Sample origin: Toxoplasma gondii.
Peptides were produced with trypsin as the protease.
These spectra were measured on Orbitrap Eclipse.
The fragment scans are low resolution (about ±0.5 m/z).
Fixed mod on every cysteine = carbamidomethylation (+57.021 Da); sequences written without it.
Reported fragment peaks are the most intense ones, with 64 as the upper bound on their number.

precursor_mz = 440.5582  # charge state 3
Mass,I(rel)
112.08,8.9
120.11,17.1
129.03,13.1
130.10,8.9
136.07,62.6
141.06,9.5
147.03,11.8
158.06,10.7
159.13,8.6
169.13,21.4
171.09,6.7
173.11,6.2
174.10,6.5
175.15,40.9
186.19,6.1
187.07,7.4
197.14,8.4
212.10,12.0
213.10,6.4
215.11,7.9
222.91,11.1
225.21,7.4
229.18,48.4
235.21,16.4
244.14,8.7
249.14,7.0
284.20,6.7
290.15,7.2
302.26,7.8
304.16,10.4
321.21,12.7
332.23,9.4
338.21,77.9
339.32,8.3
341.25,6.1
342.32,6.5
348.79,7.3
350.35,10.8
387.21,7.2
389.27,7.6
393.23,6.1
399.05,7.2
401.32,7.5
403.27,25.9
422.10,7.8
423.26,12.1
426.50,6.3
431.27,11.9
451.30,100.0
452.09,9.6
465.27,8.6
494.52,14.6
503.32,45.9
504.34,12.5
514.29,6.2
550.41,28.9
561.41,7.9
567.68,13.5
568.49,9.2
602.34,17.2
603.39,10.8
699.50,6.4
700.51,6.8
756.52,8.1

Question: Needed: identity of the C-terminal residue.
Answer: It is arginine (R).

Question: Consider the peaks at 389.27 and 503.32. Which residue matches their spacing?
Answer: Peak-to-peak difference 114.05; matches asparagine (N), residue mass 114.04.

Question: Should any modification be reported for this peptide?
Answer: No, none.

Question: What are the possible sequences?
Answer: YSVDVGPVNVDR (confidence 99%)

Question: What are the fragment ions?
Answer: 175.15: y1, 290.15: y2, 389.27: y3, 503.32: y4, 602.34: y5, 699.50: y6, 756.52: y7, 465.27: b4, 158.06: y1-NH3, 332.23: b3-H2O, 350.35: y6²⁺ or b3, 136.07: imm(Y), 504.34: y4 iso1

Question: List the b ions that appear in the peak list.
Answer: b4.

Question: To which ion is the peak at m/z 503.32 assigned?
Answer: At m/z 503.32: y4, corresponding to the last 4 residues (NVDR), charge 1+.